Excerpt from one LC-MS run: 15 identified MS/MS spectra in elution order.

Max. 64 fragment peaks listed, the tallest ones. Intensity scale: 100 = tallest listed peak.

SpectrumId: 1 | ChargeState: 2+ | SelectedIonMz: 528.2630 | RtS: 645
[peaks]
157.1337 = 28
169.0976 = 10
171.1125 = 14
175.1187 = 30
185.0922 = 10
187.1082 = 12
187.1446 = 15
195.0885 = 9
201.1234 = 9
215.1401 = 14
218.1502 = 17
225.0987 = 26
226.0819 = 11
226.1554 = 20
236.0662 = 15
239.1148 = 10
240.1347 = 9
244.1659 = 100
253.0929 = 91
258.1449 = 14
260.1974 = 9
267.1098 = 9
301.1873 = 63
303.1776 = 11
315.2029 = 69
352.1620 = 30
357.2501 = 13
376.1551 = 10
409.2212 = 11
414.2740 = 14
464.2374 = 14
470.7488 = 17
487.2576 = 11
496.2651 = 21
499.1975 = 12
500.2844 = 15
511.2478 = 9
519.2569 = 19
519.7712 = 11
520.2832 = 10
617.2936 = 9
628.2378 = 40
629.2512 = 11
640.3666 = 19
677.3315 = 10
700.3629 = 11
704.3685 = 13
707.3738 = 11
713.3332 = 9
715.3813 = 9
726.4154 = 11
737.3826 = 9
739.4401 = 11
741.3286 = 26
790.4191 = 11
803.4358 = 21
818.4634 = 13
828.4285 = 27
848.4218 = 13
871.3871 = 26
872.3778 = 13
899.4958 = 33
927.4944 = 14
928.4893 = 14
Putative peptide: DHVM(ox)EIPAK
Confidence: very high
Interpreted peaks: 253.0929 = b2; 315.2029 = y3; 628.2378 = b5; 352.1620 = b3; 741.3286 = b6; 225.0987 = a2; 496.2651 = prec-CH4SO++; 803.4358 = y7; 640.3666 = y6-CH4SO; 519.2569 = prec-H2O++; 218.1502 = y2; 470.7488 = y8++; 704.3685 = y6; 499.1975 = b4; 739.4401 = y7-CH4SO; 376.1551 = int. VM(ox)E; 201.1234 = y2-NH3; 713.3332 = a6

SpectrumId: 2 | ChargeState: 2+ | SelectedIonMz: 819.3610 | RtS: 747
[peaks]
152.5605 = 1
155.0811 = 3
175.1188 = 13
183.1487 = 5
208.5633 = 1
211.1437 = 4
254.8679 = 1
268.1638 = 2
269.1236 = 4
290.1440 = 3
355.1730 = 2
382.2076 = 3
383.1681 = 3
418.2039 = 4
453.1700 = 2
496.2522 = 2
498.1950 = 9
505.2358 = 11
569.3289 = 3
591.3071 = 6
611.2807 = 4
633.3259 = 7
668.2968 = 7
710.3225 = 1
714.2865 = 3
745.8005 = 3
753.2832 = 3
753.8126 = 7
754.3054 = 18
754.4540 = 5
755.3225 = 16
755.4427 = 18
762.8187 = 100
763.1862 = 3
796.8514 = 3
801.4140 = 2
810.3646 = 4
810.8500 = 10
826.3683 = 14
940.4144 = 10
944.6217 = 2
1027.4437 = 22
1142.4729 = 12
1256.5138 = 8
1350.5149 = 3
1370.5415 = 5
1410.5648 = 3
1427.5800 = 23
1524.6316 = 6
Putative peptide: IPGNNDSNASYSQDR
Confidence: very high
Interpreted peaks: 762.8187 = y14++; 1427.5800 = y13; 1027.4437 = y9; 754.3054 = y14-NH3++; 755.3225 = y6; 826.3683 = y7; 175.1188 = y1; 1142.4729 = y10; 505.2358 = y4; 940.4144 = y8; 810.8500 = prec-NH3++; 498.1950 = int. PGNND; 1256.5138 = y11; 668.2968 = y5; 753.8126 = y14-H2O++; 1524.6316 = y14; 183.1487 = a2; 1370.5415 = y12; 418.2039 = y3; 611.2807 = b6; 269.1236 = int. PGN; 211.1437 = b2; 810.3646 = prec-H2O++; 290.1440 = y2; 382.2076 = b4; 383.1681 = int. PGNN; 1410.5648 = y13-NH3; 155.0811 = int. PG; 714.2865 = y13++; 268.1638 = b3; 496.2522 = b5

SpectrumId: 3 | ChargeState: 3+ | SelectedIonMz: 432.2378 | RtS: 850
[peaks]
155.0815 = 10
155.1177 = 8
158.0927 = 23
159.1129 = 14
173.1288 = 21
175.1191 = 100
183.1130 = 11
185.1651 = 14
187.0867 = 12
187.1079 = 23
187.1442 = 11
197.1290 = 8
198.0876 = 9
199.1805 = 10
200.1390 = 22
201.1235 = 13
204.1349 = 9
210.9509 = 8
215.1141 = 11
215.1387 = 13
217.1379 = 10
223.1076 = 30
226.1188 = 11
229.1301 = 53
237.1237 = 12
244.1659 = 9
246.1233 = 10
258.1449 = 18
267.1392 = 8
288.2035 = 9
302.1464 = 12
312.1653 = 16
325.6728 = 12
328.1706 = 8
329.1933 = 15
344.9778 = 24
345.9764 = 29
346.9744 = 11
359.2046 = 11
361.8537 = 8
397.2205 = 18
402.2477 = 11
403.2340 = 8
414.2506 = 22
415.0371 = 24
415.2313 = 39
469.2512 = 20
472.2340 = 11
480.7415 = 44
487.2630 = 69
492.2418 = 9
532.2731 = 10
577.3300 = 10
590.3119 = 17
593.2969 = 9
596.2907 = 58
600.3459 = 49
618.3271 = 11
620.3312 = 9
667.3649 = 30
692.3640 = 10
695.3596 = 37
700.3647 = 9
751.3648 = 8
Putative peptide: NRGPGNVLGTPGR
Confidence: very high
Interpreted peaks: 175.1191 = y1; 487.2630 = y5; 596.2907 = b6; 600.3459 = y6; 695.3596 = b7; 667.3649 = a7; 158.0927 = y1-NH3; 469.2512 = y5-H2O; 312.1653 = y3-NH3; 329.1933 = y3; 215.1141 = y2-NH3; 328.1706 = b3

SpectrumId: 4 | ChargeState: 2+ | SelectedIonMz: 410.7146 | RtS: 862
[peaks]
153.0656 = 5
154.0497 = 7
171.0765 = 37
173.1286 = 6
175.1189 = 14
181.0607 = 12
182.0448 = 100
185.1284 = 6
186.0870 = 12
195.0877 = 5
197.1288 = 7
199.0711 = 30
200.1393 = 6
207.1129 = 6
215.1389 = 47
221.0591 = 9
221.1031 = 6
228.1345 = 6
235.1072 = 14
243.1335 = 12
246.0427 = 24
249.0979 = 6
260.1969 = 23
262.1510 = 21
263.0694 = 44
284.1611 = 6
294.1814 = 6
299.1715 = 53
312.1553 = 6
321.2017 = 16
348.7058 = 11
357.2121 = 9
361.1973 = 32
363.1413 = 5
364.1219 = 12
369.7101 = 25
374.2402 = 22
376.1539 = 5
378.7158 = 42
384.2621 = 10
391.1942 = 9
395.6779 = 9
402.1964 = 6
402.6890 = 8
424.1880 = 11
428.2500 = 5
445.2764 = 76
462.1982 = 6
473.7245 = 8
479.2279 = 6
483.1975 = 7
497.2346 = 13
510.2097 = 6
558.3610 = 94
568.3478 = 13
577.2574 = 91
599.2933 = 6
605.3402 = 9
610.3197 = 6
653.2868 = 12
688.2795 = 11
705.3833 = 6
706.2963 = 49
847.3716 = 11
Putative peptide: DM(ox)LANLK
Confidence: very high
Interpreted peaks: 558.3610 = y5; 445.2764 = y4; 299.1715 = int. LAN; 263.0694 = b2; 378.7158 = prec-CH4SO++; 199.0711 = b2-CH4SO; 260.1969 = y2; 374.2402 = y3; 497.2346 = b5-CH4SO; 357.2121 = y3-NH3; 312.1553 = b3-CH4SO; 610.3197 = b6-CH4SO; 428.2500 = y4-NH3; 376.1539 = b3

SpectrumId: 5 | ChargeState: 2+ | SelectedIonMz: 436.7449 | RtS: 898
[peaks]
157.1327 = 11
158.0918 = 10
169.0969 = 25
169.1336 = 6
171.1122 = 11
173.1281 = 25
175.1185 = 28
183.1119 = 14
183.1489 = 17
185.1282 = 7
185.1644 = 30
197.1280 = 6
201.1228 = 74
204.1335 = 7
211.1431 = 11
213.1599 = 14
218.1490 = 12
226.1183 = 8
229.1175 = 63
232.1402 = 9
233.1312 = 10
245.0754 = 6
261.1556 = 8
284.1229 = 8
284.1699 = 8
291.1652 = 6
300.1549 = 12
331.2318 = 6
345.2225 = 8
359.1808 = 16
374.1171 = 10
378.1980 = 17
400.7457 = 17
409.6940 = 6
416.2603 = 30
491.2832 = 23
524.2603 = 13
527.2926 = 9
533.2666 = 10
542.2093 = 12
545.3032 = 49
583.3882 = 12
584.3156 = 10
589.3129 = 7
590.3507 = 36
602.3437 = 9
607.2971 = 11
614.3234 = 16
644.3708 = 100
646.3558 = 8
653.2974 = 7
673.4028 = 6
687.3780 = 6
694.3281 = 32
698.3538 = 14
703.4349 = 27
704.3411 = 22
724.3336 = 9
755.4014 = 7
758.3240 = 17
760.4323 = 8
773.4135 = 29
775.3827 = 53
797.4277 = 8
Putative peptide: VEVEAIGR
Confidence: very high
Interpreted peaks: 644.3708 = y6; 201.1228 = a2; 229.1175 = b2; 545.3032 = y5; 416.2603 = y4; 773.4135 = y7; 175.1185 = y1; 300.1549 = int. VEA; 158.0918 = y1-NH3; 232.1402 = y2; 527.2926 = y5-H2O; 345.2225 = y3; 755.4014 = y7-H2O

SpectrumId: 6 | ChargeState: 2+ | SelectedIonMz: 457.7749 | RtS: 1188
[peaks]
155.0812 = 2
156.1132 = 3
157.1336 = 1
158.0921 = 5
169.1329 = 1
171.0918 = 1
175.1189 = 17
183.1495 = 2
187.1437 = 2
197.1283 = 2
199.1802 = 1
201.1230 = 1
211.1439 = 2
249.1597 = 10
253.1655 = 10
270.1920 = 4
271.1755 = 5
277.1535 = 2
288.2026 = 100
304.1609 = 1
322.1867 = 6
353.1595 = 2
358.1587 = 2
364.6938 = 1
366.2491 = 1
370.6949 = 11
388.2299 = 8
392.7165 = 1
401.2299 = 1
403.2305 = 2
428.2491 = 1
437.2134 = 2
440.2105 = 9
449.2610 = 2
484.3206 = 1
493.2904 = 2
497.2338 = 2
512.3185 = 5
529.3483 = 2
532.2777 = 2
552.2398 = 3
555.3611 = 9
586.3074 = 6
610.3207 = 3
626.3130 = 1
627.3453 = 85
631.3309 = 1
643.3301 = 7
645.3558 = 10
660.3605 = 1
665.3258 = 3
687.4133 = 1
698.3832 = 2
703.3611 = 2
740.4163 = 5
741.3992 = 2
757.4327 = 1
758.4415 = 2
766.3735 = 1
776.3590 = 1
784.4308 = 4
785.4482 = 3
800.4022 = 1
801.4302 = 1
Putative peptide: LRLEDLR
Confidence: high
Runners-up: IRIEDIR - very low
The sequence fits with Ile and with Leu.
Interpreted peaks for the leading candidate: 288.2026 = y2; 627.3453 = b5; 175.1189 = y1; 645.3558 = y5; 253.1655 = b2-NH3; 512.3185 = b4; 158.0921 = y1-NH3; 271.1755 = y2-NH3; 270.1920 = b2; 784.4308 = y6-NH3; 610.3207 = b5-NH3; 449.2610 = prec-NH3++; 403.2305 = y3; 358.1587 = int. LED; 484.3206 = a4; 392.7165 = y6-NH3++; 401.2299 = y6++; 366.2491 = b3-NH3

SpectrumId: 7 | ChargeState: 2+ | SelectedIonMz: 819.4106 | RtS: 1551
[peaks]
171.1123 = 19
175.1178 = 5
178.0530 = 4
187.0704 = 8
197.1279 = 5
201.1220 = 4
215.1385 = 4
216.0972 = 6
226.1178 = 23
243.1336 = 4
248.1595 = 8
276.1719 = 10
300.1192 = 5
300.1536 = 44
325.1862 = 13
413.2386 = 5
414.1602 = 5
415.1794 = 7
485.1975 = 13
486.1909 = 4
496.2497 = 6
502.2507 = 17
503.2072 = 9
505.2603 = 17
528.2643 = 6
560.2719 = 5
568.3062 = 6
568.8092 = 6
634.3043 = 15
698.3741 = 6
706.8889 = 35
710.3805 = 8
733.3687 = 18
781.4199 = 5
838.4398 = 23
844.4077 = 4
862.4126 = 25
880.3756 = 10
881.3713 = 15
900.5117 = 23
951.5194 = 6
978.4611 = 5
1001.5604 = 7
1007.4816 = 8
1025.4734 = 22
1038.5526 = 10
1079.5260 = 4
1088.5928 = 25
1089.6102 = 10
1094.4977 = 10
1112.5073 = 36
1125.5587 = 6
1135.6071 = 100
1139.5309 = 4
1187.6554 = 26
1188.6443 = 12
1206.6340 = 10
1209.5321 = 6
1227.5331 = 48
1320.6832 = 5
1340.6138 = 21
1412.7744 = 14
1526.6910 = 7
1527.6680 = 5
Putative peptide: ESTNAPSLGATIYASR
Confidence: very high
Interpreted peaks: 1135.6071 = y11; 838.4398 = y8; 485.1975 = b5-H2O; 1206.6340 = y12; 1038.5526 = y10; 503.2072 = b5; 710.3805 = y6; 951.5194 = y9; 496.2497 = y4; 568.8092 = y11++ M+1; 568.3062 = y11++; 414.1602 = b4-H2O; 300.1192 = b3-H2O; 175.1178 = y1; 781.4199 = y7; 1320.6832 = y13
Apparently also in the isolation window: LGELDSYEVEGAETK (2+, m/z 820.39): 171.1123 = b2; 248.1595 = y2; 300.1536 = b3; 413.2386 = b4; 505.2603 = y5; 528.2643 = b5; 634.3043 = y6; 733.3687 = y7; 862.4126 = y8; 1025.4734 = y9; 1112.5073 = y10; 1227.5331 = y11; 1340.6138 = y12

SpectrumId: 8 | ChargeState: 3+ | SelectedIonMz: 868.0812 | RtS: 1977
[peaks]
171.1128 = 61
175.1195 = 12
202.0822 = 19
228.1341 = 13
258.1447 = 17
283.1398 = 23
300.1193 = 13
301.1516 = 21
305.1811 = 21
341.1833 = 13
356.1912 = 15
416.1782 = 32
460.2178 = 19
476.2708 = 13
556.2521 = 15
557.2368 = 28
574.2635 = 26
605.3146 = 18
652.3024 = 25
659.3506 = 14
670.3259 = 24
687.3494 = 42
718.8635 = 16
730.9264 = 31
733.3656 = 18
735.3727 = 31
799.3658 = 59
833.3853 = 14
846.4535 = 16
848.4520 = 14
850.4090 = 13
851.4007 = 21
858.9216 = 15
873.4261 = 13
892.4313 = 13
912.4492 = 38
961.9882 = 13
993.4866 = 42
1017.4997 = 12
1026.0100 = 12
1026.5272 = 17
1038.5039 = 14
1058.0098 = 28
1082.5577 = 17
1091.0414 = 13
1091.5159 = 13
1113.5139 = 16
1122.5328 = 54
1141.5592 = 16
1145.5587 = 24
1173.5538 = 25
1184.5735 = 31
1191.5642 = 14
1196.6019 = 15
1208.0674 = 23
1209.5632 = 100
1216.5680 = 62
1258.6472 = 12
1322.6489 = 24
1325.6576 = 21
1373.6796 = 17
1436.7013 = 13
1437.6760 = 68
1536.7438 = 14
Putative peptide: AVSTEEGEQFAKENGLIFM(ox)EASAK
Confidence: very high
Interpreted peaks: 1216.5680 = y22++; 171.1128 = b2; 799.3658 = y7; 1122.5328 = y20++; 993.4866 = y18++; 912.4492 = y8; 735.3727 = y7-CH4SO; 1184.5735 = y22-CH4SO++; 1058.0098 = y19++; 652.3024 = y6; 1208.0674 = y22-NH3++; 305.1811 = y3; 258.1447 = b3; 1082.5577 = y10; 1113.5139 = y20-H2O++; 718.8635 = y13-NH3++; 1196.6019 = y11; 848.4520 = y8-CH4SO; 1436.7013 = y13-NH3; 341.1833 = b4-H2O; 1026.0100 = y19-CH4SO++

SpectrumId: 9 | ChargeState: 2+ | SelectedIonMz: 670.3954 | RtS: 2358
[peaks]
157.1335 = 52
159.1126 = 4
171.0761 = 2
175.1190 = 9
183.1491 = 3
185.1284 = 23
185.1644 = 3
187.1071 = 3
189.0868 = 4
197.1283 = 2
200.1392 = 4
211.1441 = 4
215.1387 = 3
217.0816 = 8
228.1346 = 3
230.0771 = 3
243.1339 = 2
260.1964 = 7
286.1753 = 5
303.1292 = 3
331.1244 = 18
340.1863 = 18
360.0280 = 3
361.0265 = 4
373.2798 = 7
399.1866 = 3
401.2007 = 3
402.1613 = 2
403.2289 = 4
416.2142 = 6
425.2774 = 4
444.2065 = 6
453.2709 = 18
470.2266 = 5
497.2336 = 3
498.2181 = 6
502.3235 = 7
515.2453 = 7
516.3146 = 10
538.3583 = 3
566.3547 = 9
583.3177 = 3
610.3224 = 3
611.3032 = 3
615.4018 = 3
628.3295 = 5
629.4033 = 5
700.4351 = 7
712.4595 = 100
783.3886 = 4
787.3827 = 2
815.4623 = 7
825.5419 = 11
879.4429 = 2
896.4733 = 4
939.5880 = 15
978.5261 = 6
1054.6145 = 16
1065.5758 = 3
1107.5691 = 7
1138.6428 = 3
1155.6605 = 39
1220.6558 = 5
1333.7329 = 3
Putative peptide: AITDNIPLEILK
Confidence: very high
Interpreted peaks: 712.4595 = y6; 157.1335 = a2; 1155.6605 = y10; 185.1284 = b2; 453.2709 = int. IPLE; 340.1863 = int. PLE; 331.1244 = int. TDN; 1054.6145 = y9; 939.5880 = y8; 825.5419 = y7; 566.3547 = int. PLEIL; 217.0816 = int. TD; 260.1964 = y2; 373.2798 = y3; 515.2453 = b5; 502.3235 = y4; 444.2065 = int. ITDN; 498.2181 = b5-NH3; 286.1753 = b3; 628.3295 = b6; 211.1441 = int. IP; 200.1392 = int. NI-CO; 189.0868 = int. TD-CO; 611.3032 = b6-NH3; 183.1491 = int. IP-CO; 615.4018 = y5; 1138.6428 = y10-NH3; 497.2336 = b5-H2O; 610.3224 = b6-H2O; 215.1387 = int. IT; 230.0771 = int. DN; 228.1346 = int. NI; 401.2007 = b4; 197.1283 = int. IT-H2O; 243.1339 = int. LE

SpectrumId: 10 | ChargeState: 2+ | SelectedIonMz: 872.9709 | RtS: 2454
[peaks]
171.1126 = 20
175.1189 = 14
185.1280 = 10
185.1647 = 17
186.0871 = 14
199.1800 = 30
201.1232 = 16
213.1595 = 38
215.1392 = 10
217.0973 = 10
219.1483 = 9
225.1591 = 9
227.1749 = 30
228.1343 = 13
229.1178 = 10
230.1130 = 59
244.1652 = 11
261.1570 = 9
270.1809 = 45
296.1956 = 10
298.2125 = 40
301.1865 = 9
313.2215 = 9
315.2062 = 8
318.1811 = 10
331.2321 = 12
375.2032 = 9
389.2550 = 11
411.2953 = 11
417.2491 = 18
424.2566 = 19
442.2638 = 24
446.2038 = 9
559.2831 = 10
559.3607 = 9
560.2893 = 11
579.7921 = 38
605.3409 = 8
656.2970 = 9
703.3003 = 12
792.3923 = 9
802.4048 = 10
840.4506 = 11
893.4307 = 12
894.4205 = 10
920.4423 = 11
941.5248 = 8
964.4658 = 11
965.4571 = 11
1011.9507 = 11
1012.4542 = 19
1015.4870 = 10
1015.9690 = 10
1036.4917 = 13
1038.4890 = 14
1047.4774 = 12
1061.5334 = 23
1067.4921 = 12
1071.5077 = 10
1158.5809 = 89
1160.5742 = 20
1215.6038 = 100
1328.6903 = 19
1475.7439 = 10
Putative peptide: GIVFLGPPATSMAALGDK
Confidence: very high
Interpreted peaks: 1215.6038 = y13; 1158.5809 = y12; 270.1809 = b3; 579.7921 = y12++; 1061.5334 = y11; 171.1126 = b2; 1328.6903 = y14; 417.2491 = b4; 893.4307 = y9; 964.4658 = y10; 389.2550 = a4; 1475.7439 = y15; 318.1811 = int. FLG; 792.3923 = y8

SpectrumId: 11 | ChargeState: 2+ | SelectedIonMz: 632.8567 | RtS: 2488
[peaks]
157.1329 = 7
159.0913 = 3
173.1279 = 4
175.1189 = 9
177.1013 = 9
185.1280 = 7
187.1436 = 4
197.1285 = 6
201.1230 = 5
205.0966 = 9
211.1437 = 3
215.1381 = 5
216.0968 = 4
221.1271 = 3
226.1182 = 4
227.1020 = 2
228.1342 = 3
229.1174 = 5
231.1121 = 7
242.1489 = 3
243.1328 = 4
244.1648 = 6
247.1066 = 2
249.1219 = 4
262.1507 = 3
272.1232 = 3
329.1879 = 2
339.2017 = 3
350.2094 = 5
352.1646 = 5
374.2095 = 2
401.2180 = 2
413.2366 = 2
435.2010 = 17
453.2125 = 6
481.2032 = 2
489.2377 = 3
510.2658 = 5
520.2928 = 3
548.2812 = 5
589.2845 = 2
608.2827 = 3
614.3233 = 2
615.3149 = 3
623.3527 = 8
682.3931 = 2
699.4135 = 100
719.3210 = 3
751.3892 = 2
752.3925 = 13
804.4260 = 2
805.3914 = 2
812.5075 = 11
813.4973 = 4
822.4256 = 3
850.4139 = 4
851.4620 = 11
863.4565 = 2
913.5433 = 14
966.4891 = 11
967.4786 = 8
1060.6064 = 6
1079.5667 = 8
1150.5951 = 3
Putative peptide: GFFTIPQLVSR
Confidence: very high
Interpreted peaks: 699.4135 = y6; 435.2010 = b4-H2O; 913.5433 = y8; 205.0966 = b2; 175.1189 = y1; 177.1013 = a2; 231.1121 = int. FT-H2O; 197.1285 = int. TI-H2O; 1060.6064 = y9; 453.2125 = b4; 215.1381 = int. TI; 352.1646 = b3; 548.2812 = b5-H2O; 350.2094 = y6++; 187.1436 = int. TI-CO; 226.1182 = int. PQ; 249.1219 = int. FT; 221.1271 = int. FT-CO; 242.1489 = int. QL; 211.1437 = int. IP; 339.2017 = int. IPQ; 262.1507 = y2; 682.3931 = y6-NH3

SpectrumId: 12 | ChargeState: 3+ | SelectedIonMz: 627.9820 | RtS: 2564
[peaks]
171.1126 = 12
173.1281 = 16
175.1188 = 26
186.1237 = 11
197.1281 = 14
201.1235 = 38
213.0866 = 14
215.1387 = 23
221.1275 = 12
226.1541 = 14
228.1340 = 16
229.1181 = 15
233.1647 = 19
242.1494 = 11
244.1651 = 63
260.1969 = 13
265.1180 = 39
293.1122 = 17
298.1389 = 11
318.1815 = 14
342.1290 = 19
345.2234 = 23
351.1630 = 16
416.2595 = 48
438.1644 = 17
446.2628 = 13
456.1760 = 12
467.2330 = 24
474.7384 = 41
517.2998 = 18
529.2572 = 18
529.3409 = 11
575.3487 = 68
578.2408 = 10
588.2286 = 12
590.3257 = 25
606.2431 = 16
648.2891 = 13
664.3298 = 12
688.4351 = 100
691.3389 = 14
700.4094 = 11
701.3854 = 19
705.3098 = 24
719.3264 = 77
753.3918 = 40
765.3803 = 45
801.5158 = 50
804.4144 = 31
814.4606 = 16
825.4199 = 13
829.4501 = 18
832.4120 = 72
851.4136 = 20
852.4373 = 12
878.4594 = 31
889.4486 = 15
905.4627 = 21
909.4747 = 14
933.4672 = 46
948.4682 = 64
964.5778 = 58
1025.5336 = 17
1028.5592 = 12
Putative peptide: DSINVEQAFLTM(ox)AGEIK
Confidence: high
Interpreted peaks: 765.3803 = y7; 878.4594 = y8; 701.3854 = y7-CH4SO; 529.2572 = b5; 517.2998 = y5; 1025.5336 = y9; 814.4606 = y8-CH4SO; 446.2628 = y4; 260.1969 = y2; 664.3298 = y6; 298.1389 = b3-H2O
Apparently also in the isolation window: EYYILSVLTR (2+, m/z 628.85): 175.1188 = y1; 293.1122 = b2; 456.1760 = b3; 575.3487 = y5; 688.4351 = y6; 801.5158 = y7; 964.5778 = y8

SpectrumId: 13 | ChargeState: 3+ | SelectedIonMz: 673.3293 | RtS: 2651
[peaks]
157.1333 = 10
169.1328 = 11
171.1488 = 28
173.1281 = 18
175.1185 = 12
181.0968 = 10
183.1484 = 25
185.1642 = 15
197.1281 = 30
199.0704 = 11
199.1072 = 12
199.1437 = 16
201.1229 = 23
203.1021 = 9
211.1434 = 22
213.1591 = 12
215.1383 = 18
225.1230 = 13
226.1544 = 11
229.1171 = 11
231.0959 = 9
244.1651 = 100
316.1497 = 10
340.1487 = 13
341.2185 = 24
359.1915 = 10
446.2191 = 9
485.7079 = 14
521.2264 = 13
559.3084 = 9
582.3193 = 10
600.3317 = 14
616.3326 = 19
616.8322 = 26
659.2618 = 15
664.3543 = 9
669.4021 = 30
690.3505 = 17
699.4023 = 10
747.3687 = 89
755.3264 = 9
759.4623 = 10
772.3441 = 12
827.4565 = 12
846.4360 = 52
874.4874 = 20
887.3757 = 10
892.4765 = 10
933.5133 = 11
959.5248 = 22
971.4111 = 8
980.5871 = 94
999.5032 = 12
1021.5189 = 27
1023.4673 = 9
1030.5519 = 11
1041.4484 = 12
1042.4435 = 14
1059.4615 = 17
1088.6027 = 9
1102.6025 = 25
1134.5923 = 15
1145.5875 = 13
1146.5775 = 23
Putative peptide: TENQDAIDTAIVGMLSDPK
Confidence: very high
Interpreted peaks: 244.1651 = y2; 747.3687 = y7; 846.4360 = y8; 341.2185 = int. AIVG; 959.5248 = y9; 690.3505 = y6; 1059.4615 = b10; 659.2618 = b6; 1042.4435 = b10-NH3; 1041.4484 = b10-H2O; 772.3441 = b7; 226.1544 = y2-H2O; 1030.5519 = y10; 316.1497 = int. LSD; 359.1915 = y3; 887.3757 = b8; 446.2191 = y4; 231.0959 = b2; 203.1021 = a2; 559.3084 = y5; 755.3264 = b7-NH3; 971.4111 = b9-NH3
Apparently also in the isolation window: QTTVVAVQLVPTLPAINVR (3+, m/z 673.74): 175.1185 = y1; 600.3317 = b6; 669.4021 = y6; 699.4023 = b7; 827.4565 = b8; 980.5871 = y9

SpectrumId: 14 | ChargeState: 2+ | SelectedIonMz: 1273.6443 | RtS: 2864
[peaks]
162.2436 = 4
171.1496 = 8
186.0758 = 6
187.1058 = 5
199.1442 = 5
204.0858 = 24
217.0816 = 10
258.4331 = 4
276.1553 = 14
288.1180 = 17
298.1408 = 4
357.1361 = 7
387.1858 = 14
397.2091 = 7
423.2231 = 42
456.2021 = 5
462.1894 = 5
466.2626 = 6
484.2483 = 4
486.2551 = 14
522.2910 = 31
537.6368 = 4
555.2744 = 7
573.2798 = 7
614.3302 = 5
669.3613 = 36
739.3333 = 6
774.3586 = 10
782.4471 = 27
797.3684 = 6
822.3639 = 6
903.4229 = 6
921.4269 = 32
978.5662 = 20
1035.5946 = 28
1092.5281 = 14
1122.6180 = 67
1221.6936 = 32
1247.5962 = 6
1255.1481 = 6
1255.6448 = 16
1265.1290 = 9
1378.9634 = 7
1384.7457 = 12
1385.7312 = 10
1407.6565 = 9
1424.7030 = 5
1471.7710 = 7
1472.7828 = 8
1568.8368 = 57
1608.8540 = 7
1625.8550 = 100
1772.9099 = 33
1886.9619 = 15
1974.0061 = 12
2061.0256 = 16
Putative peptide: VVSEASSNFGPSYVSGPVLFVFEK
Confidence: very high
Interpreted peaks: 1625.8550 = y15; 1122.6180 = y10; 1568.8368 = y14; 423.2231 = y3; 669.3613 = y5; 1772.9099 = y16; 921.4269 = b9; 1221.6936 = y11; 522.2910 = y4; 1035.5946 = y9; 782.4471 = y6; 978.5662 = y8; 288.1180 = int. SEA; 2061.0256 = y19; 1886.9619 = y17; 387.1858 = int. VSEA; 486.2551 = b5; 276.1553 = y2; 1384.7457 = y12; 1974.0061 = y18; 774.3586 = b8; 217.0816 = int. SE; 1407.6565 = b14-NH3; 1265.1290 = prec-NH3++; 1472.7828 = y13 M+1; 171.1496 = a2; 397.2091 = b4-H2O; 1471.7710 = y13; 573.2798 = b6; 555.2744 = b6-H2O; 903.4229 = b9-H2O; 199.1442 = b2; 187.1058 = int. VS

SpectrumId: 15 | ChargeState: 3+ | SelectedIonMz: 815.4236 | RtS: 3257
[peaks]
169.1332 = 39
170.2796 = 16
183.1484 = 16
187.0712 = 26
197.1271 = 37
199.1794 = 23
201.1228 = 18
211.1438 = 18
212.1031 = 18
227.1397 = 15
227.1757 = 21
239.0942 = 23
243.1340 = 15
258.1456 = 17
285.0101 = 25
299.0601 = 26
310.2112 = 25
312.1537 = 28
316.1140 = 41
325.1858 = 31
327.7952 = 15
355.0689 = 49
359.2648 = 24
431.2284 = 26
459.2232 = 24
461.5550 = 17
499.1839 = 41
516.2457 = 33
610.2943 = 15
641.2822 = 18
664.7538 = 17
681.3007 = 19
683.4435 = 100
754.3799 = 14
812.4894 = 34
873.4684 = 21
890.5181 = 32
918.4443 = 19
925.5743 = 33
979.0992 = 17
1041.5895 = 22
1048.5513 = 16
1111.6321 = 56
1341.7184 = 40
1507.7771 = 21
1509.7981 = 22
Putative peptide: (pyro)-QALYGYDPVLTEADLEPNIIVK
Confidence: high
Interpreted peaks: 683.4435 = y6; 1111.6321 = y10; 499.1839 = int. YGYD; 316.1140 = int. EAD; 1341.7184 = y12; 812.4894 = y7; 516.2457 = b5; 925.5743 = y8; 325.1858 = int. PNI; 312.1537 = int. DPV; 431.2284 = a4; 310.2112 = int. PVL; 359.2648 = y3; 459.2232 = b4

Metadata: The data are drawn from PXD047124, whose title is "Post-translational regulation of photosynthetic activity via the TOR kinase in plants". Sample from Nicotiana benthamiana. Recorded for this sample: material: leaf; treatment: biotin labelling; extract: streptavidin enrichment of biotinylated proteins. The sample was digested using trypsin. The instrument was Q Exactive, and the fragmentation method was HCD.